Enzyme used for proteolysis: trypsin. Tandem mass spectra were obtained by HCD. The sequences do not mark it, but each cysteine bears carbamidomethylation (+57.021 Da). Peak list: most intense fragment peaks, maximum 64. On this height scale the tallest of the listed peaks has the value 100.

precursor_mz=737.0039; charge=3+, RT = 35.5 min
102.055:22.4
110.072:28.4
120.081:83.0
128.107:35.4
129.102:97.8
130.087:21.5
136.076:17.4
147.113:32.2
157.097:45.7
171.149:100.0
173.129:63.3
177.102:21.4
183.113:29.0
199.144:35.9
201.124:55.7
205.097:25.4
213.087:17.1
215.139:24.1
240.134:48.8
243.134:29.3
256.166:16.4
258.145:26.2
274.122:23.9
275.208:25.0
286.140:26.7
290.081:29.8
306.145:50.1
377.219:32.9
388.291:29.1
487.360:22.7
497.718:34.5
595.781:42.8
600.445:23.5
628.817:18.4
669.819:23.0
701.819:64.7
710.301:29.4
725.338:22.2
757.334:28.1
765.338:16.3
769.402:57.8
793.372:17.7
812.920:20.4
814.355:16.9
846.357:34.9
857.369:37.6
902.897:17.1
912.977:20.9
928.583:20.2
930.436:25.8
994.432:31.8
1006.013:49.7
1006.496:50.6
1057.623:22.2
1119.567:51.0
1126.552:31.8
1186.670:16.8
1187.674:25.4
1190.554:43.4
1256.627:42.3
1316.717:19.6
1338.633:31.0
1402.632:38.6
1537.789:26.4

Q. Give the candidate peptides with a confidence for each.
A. {"VTGFLCEPDPVHFSEAM[Oxidation]EK": "almost certain, 99%"}

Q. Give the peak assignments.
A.
- 129.102: y1-H2O
- 120.081: immonium F
- 701.819: y12^2+
- 173.129: a2
- 201.124: b2
- 306.145: TGF internal
- 240.134: b3-H2O
- 1190.554: y10
- 595.781: y10^2+
- 1402.632: y12
- 857.369: y7
- 846.357: y14^2+
- 497.718: y8^2+
- 147.113: y1
- 1126.552: y10-CH4SO
- 994.432: y8
- 1338.633: y12-CH4SO
- 710.301: y6
- 183.113: b2-H2O
- 110.072: immonium H
- 757.334: y13-H2O^2+
- 258.145: b3
- 930.436: y8-CH4SO
- 669.819: y12-CH4SO^2+
- 102.055: immonium E
- 130.087: y1-NH3
- 793.372: y7-CH4SO
- 902.897: y15^2+
- 814.355: y14-CH4SO^2+

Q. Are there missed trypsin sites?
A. No missed sites.

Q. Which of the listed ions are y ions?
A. y1, y6, y7, y8, y10, y12, y14 and y15.

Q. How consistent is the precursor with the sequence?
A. theoretical_mz=737.0029; error=+1.4 ppm.